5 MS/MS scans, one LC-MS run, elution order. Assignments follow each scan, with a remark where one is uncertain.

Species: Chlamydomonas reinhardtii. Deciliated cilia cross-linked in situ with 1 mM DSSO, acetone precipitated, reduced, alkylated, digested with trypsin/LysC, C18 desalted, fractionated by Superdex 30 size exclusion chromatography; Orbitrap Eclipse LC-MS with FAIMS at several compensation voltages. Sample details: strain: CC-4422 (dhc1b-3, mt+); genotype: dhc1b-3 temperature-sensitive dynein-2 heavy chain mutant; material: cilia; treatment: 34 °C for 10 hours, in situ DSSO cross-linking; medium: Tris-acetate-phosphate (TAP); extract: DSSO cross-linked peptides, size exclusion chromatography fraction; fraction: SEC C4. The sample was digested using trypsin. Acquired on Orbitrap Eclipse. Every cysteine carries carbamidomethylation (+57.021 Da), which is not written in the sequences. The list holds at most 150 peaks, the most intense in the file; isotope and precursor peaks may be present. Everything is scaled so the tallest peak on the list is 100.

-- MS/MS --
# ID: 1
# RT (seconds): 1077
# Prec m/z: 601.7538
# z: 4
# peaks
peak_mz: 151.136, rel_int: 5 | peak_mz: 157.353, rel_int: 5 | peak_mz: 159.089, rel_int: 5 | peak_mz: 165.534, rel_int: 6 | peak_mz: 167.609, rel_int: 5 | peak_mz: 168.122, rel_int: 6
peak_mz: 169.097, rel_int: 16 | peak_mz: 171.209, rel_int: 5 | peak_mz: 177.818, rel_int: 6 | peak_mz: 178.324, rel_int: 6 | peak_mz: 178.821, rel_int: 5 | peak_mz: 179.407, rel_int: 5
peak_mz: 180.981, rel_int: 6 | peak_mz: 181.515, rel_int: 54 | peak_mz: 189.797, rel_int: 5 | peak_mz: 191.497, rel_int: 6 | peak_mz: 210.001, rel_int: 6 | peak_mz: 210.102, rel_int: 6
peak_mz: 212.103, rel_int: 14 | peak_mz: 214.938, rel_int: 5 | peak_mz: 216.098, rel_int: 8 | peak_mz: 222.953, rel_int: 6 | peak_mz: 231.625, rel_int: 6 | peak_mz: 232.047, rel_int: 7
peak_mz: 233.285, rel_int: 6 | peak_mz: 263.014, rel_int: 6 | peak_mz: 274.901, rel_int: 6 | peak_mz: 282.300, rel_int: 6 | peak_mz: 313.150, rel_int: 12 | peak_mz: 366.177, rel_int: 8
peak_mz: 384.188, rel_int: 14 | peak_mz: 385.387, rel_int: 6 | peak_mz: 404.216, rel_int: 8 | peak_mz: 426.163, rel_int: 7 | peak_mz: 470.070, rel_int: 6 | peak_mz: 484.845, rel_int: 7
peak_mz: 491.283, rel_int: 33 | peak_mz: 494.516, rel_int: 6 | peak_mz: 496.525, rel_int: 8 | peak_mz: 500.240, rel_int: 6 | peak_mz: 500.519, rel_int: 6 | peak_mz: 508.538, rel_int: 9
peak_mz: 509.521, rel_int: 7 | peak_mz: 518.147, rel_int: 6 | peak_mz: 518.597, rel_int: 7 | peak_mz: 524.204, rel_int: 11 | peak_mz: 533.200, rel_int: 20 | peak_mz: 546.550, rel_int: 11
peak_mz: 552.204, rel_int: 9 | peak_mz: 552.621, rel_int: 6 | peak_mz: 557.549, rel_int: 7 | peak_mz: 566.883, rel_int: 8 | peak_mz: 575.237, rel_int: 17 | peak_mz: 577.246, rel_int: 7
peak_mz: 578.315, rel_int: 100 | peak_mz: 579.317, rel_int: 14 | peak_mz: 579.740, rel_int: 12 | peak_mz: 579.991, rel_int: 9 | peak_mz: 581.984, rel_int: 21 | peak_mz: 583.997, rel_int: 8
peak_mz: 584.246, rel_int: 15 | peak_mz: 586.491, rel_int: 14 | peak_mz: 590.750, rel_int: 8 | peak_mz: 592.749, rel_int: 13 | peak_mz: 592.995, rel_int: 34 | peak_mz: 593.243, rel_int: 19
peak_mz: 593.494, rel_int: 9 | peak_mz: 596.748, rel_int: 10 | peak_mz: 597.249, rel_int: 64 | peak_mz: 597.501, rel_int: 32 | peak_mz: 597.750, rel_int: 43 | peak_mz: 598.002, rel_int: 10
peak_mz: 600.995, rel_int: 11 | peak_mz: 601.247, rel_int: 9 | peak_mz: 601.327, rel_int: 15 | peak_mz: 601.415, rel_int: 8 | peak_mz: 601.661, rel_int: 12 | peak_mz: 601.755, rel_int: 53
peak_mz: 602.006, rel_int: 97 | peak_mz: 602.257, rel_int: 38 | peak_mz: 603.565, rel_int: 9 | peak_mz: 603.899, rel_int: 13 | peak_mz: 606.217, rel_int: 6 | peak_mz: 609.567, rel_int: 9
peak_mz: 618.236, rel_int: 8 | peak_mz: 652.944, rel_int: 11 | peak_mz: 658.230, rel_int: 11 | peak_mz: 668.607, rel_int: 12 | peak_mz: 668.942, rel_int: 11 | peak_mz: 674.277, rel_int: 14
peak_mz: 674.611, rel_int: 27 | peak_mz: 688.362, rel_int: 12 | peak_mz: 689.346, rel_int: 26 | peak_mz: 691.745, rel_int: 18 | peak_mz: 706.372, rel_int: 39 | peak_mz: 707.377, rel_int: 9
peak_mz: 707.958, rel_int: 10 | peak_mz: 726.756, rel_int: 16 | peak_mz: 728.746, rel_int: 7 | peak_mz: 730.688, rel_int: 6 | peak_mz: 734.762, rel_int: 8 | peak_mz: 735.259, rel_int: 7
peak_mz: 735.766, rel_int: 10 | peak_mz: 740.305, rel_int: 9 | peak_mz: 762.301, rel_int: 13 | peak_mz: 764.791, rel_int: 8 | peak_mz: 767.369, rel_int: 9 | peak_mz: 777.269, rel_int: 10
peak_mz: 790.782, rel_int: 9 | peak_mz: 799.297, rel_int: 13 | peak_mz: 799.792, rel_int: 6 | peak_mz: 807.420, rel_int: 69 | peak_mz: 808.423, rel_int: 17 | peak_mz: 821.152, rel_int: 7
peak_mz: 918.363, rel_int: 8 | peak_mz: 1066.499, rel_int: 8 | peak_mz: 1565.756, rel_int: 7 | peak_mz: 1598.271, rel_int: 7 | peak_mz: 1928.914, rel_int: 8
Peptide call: unknown

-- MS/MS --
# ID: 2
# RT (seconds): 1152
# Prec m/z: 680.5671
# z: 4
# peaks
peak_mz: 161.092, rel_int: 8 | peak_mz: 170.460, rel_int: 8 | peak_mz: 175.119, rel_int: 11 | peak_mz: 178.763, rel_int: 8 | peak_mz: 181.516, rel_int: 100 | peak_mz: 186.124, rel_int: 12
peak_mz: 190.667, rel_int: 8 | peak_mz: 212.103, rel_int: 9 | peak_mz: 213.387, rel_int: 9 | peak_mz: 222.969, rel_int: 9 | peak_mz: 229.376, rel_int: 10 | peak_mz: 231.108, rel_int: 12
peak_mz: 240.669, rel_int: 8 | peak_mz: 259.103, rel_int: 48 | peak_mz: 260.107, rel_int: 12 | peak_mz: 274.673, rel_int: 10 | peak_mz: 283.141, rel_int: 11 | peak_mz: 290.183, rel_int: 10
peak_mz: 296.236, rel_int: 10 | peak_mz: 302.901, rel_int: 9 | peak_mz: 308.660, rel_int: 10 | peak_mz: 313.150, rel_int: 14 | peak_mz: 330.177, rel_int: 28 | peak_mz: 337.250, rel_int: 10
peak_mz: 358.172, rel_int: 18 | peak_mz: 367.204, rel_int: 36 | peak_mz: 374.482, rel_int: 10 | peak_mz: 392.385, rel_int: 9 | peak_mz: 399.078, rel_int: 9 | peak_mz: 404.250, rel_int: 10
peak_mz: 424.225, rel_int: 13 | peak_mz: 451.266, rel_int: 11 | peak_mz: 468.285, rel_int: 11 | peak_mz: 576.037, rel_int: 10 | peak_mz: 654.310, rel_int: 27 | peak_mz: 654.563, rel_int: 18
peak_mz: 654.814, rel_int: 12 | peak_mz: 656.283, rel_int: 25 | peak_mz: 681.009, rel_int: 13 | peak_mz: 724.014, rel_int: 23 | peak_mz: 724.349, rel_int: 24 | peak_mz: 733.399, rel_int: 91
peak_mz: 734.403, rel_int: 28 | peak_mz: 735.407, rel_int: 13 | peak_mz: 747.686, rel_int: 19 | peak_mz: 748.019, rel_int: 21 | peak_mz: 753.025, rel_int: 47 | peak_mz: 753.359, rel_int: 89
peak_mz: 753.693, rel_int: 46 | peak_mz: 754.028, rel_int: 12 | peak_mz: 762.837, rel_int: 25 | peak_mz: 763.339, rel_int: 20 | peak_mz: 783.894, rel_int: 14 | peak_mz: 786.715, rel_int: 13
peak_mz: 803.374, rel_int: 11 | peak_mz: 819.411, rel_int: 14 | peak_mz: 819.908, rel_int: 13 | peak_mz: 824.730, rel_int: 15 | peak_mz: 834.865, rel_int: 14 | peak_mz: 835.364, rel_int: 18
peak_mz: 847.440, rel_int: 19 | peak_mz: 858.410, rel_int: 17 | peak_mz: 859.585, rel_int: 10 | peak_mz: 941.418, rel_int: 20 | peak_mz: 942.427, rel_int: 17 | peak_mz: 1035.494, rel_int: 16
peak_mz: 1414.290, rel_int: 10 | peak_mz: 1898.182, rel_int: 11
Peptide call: no reliable match

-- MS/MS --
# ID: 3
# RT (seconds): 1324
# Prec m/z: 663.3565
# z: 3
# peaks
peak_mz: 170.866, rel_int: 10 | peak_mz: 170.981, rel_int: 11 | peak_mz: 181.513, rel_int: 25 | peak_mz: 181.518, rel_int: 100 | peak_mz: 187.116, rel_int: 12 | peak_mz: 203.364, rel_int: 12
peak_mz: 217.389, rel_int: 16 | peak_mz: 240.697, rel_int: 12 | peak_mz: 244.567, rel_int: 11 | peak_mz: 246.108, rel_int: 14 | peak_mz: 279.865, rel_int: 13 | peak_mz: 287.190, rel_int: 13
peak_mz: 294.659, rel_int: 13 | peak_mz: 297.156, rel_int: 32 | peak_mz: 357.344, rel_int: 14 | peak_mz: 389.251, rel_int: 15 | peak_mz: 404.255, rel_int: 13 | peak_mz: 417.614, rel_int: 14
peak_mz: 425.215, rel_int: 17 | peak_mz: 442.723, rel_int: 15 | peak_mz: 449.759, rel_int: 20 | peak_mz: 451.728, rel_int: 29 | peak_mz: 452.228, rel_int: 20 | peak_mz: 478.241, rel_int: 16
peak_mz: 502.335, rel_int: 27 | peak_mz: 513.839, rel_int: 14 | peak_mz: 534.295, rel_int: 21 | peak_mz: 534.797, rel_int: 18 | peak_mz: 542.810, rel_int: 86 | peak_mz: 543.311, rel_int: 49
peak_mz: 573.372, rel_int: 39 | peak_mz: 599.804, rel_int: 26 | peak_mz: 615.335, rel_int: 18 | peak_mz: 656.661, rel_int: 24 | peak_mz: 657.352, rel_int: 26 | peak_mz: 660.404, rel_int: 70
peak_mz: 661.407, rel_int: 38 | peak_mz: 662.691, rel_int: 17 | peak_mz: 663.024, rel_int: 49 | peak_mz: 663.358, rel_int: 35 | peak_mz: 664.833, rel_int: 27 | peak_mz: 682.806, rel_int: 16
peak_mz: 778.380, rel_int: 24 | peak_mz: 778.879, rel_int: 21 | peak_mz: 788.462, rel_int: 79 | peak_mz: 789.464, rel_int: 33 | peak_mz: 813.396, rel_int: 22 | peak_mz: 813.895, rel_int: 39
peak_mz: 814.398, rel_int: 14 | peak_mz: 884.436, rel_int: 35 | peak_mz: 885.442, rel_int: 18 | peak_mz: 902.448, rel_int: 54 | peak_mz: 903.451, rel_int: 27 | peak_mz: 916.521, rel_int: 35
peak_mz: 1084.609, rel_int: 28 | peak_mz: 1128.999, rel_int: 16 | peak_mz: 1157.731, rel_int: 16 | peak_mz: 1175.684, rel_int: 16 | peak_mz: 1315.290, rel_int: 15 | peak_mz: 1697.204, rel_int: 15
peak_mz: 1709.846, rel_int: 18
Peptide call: not identified
Part of the spectrum fits: AVHHGLEGTPAQQSALLTR (3+), giving 389.251 [y3], 502.335 [y4], 573.372 [y5], 615.335 [b6], 660.404 [y6], 788.462 [y7], 902.448 [b9], 916.521 [y8], 1084.609 [y10]

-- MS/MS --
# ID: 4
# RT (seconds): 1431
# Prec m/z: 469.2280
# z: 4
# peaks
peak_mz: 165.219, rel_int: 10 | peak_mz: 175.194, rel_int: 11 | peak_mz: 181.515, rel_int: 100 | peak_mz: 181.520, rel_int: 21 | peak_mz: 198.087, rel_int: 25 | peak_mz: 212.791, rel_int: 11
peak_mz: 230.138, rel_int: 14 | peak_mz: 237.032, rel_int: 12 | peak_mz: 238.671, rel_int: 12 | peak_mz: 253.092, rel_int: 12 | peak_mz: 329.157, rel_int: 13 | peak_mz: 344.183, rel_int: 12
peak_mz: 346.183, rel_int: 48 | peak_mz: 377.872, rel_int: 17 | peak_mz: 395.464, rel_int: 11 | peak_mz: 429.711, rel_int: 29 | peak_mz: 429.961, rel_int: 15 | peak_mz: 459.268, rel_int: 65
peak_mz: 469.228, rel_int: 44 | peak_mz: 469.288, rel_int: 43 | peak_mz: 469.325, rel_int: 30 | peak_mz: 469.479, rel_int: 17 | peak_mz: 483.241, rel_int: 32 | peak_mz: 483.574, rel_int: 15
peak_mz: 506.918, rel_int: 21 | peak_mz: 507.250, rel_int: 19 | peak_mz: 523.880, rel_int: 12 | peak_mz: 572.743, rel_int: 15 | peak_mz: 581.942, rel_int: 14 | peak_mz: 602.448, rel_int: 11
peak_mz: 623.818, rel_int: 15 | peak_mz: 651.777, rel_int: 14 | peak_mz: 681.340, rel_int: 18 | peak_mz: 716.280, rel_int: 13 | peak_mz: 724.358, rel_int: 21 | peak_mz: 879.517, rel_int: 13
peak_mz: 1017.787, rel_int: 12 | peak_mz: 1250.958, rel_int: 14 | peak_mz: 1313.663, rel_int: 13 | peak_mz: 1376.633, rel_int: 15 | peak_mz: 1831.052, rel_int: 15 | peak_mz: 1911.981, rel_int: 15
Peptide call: no reliable match

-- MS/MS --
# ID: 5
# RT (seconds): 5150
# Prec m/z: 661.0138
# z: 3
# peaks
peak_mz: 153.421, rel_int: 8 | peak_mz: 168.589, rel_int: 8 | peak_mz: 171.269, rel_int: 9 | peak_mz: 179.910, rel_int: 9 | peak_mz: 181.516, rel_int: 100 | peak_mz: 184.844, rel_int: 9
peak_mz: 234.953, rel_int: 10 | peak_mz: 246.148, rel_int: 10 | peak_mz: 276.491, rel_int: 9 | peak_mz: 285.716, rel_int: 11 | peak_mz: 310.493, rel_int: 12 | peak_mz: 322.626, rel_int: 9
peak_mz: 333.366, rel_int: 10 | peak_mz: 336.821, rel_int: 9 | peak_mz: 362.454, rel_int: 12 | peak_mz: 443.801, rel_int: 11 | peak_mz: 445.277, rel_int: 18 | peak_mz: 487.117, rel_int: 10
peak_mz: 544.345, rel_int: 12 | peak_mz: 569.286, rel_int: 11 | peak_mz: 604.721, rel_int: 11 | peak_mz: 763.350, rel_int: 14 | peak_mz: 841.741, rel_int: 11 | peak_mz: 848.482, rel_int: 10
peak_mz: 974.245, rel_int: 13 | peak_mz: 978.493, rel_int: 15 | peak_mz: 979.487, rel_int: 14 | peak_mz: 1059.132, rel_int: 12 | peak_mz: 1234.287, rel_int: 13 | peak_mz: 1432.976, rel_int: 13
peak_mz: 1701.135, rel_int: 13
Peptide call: no reliable match